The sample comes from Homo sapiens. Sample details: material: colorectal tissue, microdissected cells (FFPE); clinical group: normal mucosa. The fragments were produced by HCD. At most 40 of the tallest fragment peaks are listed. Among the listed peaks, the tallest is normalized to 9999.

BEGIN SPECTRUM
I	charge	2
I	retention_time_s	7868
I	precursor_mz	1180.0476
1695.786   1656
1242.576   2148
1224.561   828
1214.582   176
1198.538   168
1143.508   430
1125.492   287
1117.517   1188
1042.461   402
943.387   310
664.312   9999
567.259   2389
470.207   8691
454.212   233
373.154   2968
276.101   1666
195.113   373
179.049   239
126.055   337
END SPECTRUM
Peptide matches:
1. HYTNPSQDVTVPC(cam)PVPPPPPC(cam) (0.99)
Modified residues: carbamidomethylation on C13 and carbamidomethylation on C21
Elemental formula: C104H155N27O32S2
Precursor mass error: +1.4 ppm
Explained intensity: 99%
Bond coverage: 10 of 20
Precursor neutral mass: 2358.081 Da
Stretches of unproven order: H1-D8, P12-V15
Marked peaks: y1+ at 179.05 | internal PP at 195.11 | y2+ at 276.10 | y3+ at 373.15 | internal VPC(cam)P at 454.21 | y4+ at 470.21 | y5+ at 567.26 | y6+ at 664.31 | b8+ at 943.39 | b9+ at 1042.46 | y10+ at 1117.52 | b10-H2O+ at 1125.49 | b10+ at 1143.51 | a11+ at 1214.58 | b11-H2O+ at 1224.56 | b11+ at 1242.58 | b15+ at 1695.79